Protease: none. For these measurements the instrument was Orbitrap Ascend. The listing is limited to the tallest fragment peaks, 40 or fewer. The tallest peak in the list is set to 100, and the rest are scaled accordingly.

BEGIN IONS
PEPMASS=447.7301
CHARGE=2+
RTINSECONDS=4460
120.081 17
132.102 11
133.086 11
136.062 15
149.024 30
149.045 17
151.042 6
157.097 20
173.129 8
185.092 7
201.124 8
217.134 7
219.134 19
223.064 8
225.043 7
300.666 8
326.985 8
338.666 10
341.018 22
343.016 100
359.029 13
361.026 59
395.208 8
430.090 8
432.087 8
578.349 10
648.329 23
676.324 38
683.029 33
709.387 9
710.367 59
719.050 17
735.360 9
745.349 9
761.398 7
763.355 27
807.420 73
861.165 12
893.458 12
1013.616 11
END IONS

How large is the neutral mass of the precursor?
M = (m/z − 1.00728) × 2 = 893.446 Da.

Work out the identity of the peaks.
132.102: y1
219.134: y2
710.367: y6
807.420: y7
185.092: b2
676.324: b6
338.666: b6^2
763.355: b7
201.124: y2-18
395.208: y7-18^2
745.349: b7-18
157.097: a2
648.329: a6
735.360: a7
120.081: imm. F

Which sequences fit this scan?
SPFRGMSL, probability 98%